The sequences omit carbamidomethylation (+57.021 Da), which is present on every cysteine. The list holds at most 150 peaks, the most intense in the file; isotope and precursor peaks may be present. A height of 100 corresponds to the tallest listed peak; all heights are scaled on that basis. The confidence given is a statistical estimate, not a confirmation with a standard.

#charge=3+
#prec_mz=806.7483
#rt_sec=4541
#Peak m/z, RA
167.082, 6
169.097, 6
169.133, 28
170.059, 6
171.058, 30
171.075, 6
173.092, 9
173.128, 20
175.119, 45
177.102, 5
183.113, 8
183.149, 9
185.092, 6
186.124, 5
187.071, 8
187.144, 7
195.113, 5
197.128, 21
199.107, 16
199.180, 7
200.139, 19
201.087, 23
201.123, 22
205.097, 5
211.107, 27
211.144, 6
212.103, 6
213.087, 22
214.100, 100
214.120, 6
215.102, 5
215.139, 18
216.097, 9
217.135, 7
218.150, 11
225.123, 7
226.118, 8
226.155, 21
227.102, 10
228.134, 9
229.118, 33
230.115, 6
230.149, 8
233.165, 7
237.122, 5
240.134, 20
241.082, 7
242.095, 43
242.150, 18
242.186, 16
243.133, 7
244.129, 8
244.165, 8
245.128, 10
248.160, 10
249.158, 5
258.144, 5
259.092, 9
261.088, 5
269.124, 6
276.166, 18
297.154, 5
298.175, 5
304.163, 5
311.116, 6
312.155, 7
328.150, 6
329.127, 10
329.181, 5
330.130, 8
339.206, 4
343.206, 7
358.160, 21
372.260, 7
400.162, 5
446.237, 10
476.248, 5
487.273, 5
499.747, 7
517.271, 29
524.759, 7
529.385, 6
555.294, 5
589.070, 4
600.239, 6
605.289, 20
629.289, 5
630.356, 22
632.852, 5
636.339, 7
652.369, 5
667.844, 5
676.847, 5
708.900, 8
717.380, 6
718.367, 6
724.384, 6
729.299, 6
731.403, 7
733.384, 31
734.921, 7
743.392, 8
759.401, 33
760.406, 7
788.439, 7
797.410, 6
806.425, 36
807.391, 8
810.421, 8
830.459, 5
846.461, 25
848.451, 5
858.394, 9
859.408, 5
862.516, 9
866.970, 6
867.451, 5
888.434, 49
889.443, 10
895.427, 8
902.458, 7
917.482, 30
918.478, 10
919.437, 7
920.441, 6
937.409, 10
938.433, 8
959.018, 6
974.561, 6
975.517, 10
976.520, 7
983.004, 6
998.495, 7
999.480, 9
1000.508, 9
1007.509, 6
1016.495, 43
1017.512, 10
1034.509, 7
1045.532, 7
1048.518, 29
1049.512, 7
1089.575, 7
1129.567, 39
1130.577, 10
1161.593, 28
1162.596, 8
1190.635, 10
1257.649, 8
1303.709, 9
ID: KLKSMEAEMIQLQEELAAAER - confident, 99%
Precursor error: -2.6 ppm; Matched intensity: 27%; Bond coverage: 14 of 20; Source protein: Myosin-9 (MYH9, P35579); Position in protein: 1674-1694; Protein's organism: Homo sapiens
Interpreted peaks: 175.119 y1, 304.163 y2, 446.237 y4, 517.271 y5, 630.356 y6, 759.401 y7, 888.434 y8, 1016.495 y9, 1129.567 y10, 1257.649 y11, 242.186 b2, 788.439 b7, 917.482 b8, 1048.518 b9, 524.759 b9^2, 1161.593 b10, 998.495 y9-18, 999.480 y9-17, 499.747 y9-18^2, 636.339 b11-18^2, 214.120 AAA internal, 330.130 EAE internal, 760.406 y7 M+1, 889.443 y8 M+1, 918.478 b8 M+1, 1130.577 y10 M+1, 1162.596 b10 M+1

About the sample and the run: Organism: Homo sapiens. Recorded for this sample: clinical group: rheumatoid arthritis; material: CD14+ monocytes; method: LC-MS/MS Q Exactive. Digestion: trypsin. Fragmentation by HCD.